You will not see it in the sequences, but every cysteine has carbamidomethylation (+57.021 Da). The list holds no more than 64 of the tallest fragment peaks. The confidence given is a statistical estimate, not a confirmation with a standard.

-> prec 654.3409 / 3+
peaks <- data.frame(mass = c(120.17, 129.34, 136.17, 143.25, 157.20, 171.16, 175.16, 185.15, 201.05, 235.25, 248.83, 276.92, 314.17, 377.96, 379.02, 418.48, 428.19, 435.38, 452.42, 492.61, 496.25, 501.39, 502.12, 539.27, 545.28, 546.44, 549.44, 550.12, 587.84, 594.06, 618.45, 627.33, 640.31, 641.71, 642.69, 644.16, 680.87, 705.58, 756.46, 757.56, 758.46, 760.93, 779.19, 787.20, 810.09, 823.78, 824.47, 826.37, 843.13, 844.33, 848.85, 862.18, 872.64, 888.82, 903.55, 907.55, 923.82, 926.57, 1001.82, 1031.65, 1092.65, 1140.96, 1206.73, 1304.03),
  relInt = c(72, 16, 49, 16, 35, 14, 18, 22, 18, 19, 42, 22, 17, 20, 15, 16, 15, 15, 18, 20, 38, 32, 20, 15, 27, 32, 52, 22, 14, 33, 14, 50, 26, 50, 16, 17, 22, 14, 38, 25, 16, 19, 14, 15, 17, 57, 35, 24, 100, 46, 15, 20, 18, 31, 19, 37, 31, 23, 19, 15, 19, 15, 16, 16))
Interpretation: FEAARPSLYGLEMHLAR
Confidence: 99%
Modifications: none | Molecular formula: C88H137N25O24S | Mass error: +1.0 ppm | Matched intensity: 36% | Bond coverage: 9 of 16 | Precursor neutral mass: 1960.001 Da | Order not fixed by the main ion series: A3-L8, H14-A16
Fragment matches: 120.17 (imm. F) | 136.17 (imm. Y) | 157.20 (y1-H2O) | 175.16 (y1) | 248.83 (y4^2) | 314.17 (y5^2) | 435.38 (y7^2) | 496.25 (y4) | 545.28 (y9^2) | 627.33 (y5) | 756.46 (y6) | 843.13 (y15^2) | 872.64 (b8) | 907.55 (y16^2) | 926.57 (y8) | 1092.65 (b10)

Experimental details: The sample was obtained from Methylorubrum extorquens PA1. Experimental condition: strain: PA1; material: bacterial cells. The digestion used trypsin. Acquisition: HCD on Orbitrap Fusion. Fragment tolerance: 0.5 m/z.